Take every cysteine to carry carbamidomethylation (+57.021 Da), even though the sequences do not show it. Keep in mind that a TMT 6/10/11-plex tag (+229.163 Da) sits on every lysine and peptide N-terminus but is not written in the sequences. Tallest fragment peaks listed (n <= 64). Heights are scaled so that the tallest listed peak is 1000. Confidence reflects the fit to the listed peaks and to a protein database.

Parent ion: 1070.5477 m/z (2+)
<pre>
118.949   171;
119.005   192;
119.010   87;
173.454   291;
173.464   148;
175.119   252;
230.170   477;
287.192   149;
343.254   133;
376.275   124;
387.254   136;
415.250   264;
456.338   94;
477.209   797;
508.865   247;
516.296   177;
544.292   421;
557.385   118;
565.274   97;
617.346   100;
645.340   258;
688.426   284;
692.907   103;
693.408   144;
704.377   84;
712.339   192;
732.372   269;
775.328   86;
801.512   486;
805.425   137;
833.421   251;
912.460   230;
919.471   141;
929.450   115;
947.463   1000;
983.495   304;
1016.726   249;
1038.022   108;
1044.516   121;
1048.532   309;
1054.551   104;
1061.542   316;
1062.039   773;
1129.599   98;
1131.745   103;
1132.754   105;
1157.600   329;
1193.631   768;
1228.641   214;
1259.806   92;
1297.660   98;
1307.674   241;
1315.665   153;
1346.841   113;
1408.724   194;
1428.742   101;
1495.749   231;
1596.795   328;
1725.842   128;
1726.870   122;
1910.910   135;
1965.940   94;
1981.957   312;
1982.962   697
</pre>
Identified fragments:
  947.463 b7
  477.209 y3-NH3
  1062.039 prec-NH3++
  1193.631 y10
  230.170 tag ion
  544.292 b3
  1157.600 b9
  1596.795 y14
  1061.542 prec-H2O++
  983.495 y8
  732.372 b5
  415.250 b2
  645.340 b4
  175.119 y1
  833.421 b6
  1307.674 y11
  1495.749 y13
  912.460 y7
  1228.641 b10
  1408.724 y12
  712.339 y5
  516.296 a3
  1315.665 b11
  287.192 b1
  919.471 a7
  805.425 a6
  387.254 a2
  1725.842 y15
  1044.516 b8
  929.450 b7-H2O
  1428.742 b12
  617.346 a4
  1297.660 b11-H2O
  1129.599 a9
  565.274 y4
  704.377 a5
Candidate: GQETSTNPIASIFAW[+31.9898]TR, highly likely, 85%
Explained intensity: 65%; Bond coverage: 14 of 16; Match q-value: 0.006; From protein: Isocitrate dehydrogenase [NADP] cytoplasmic (IDH1, O75874); Position in protein: 322-338; Measured neutral mass: 2139.081 Da

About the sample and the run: Taxonomy: Homo sapiens. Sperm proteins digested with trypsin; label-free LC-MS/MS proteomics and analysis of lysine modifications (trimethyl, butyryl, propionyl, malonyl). The sample: material: sperm from semen; clinical group: normal. Protease used: trypsin. Fragmentation was carried out by HCD, with Orbitrap Fusion as the instrument.